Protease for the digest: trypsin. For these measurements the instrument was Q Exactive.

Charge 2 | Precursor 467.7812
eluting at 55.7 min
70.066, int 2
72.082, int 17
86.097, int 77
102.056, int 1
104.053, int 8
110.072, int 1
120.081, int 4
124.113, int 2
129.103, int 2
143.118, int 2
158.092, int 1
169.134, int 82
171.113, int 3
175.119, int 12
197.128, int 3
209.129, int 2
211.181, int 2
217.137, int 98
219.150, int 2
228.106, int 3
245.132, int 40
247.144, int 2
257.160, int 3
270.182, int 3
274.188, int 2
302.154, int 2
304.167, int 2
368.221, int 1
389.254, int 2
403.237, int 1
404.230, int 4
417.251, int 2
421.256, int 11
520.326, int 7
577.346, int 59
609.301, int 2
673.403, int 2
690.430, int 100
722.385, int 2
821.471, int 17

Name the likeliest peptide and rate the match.
LMLGVFVR
How sure: near certain, 99%

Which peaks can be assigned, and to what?
m/z 175.12: y1
m/z 274.19: y2
m/z 421.26: y3
m/z 520.33: y4
m/z 577.35: y5
m/z 690.43: y6
m/z 821.47: y7
m/z 245.13: b2
m/z 158.09: y1-NH3
m/z 257.16: y2-NH3
m/z 404.23: y3-NH3
m/z 673.40: y6-NH3
m/z 217.14: a2
m/z 143.12: int. LG-CO
m/z 171.11: int. LG
m/z 219.15: int. VF-CO
m/z 247.14: int. VF
m/z 270.18: int. LGV
m/z 302.15: int. MLG
m/z 304.17: int. GVF
m/z 403.24: int. GVFV
m/z 417.25: int. LGVF
m/z 72.08: imm(V)
m/z 86.10: imm(L/I)
m/z 104.05: imm(M)
m/z 120.08: imm(F)

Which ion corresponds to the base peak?
The m/z 690.430 peak is y6, meaning the last 6 residues (LGVFVR), charge 1+.

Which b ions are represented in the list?
b2.

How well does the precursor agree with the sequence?
Theory gives m/z 467.7808; the error is then +0.9 ppm.

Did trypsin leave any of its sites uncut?
Count: 0.